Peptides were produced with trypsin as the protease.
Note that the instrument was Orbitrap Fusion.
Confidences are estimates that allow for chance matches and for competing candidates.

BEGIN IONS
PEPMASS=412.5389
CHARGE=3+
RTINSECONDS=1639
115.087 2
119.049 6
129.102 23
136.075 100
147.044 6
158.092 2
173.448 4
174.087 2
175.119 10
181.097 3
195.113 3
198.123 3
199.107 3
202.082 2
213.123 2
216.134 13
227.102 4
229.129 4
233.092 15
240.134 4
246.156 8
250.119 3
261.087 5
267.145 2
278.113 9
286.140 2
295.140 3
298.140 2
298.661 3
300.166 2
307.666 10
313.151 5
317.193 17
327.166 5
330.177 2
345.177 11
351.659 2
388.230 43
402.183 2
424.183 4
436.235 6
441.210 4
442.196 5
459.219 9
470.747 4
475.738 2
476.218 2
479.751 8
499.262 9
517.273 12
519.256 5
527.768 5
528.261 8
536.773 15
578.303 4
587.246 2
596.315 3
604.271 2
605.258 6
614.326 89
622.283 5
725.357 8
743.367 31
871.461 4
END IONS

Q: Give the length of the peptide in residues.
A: The peptide is 11 residues long.

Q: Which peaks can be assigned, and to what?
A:
ion	m/z
y1	175.119
y2	246.156
y3	317.193
y4	388.230
y5	517.273
y6	614.326
y6^2	307.666
y7	743.367
y8	871.461
y8^2	436.235
y9^2	479.751
y10^2	536.773
b2	278.113
b5	622.283
y1-NH3	158.092
y2-NH3	229.129
y3-NH3	300.166
y5-H2O	499.262
y6-H2O	596.315
y6-H2O^2	298.661
y7-H2O	725.357
y9-H2O^2	470.747
y10-H2O^2	527.768
y10-NH3^2	528.261
b2-NH3	261.087
b4-NH3	476.218
b5-H2O	604.271
b5-NH3	605.258
b6-NH3^2	351.659
a2	250.119
int NS-CO	174.087
int SK-H2O	198.123
int EP-CO	199.107
int NS	202.082
int SK	216.134
int EP	227.102
int PEA	298.140
int SKE-H2O	327.166
int NSK	330.177
int SKE	345.177
int NSKE	459.219
imm Y	136.075

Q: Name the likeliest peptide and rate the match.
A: YNSKEPEAAAR
Conf.: 0.99